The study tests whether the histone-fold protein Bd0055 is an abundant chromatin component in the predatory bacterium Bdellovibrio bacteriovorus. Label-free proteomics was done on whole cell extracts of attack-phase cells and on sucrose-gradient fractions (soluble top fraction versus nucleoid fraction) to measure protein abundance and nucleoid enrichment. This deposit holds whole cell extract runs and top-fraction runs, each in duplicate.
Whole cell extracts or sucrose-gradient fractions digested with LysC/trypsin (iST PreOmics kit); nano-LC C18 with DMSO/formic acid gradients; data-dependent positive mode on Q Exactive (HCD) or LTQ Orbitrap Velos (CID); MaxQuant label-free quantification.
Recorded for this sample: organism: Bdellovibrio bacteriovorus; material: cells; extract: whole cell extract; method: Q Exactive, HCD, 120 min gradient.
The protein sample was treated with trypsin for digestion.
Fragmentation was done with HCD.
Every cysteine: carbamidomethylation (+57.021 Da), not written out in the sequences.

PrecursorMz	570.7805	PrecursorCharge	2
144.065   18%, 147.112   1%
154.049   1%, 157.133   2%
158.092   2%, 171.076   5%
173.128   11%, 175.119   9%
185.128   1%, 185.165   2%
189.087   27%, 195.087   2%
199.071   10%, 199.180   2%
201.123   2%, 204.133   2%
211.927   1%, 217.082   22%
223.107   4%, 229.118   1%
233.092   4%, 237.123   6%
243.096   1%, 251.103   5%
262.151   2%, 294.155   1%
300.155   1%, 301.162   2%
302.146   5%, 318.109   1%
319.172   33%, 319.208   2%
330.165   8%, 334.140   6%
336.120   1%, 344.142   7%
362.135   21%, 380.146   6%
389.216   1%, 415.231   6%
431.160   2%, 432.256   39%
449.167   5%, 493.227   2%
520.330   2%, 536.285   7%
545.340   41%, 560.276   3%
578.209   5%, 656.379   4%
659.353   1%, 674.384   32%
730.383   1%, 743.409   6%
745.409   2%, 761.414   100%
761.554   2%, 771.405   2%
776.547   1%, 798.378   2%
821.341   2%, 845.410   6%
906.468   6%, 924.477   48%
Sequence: DTYSEILGSR [0.99]
Mods: none
Theoretical neutral mass: 1139.5459 Da
Error: +0.5 ppm
Share of listed intensity explained: 79%
Cleavages seen: 8 of 9
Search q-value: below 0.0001
From protein: Alkylphosphonate ABC transporter (B9G79_14220, A0A1Z3NAY7)
Organism: Bdellovibrio bacteriovorus
Observed mass: 1139.546 Da
Order not shown by the fragments: D1-T2
Labelled peaks: y1-NH3 (158.092), y1 (175.119), a2 (189.087), b2-H2O (199.071), b2 (217.082), internal YS-CO (223.107), internal YS-H2O (233.092), internal YS (251.103), y2 (262.151), y3-H2O (301.162), y3-NH3 (302.146), y3 (319.172), internal SEI (330.165), b3-H2O (362.135), b3 (380.146), y4-NH3 (415.231), y4 (432.256), b4-H2O (449.167), internal YSEI (493.227), y5 (545.340), b5-H2O (578.209), y6 (674.384), y7-H2O (743.409), y7 (761.414), y8-H2O (906.468), y8 (924.477)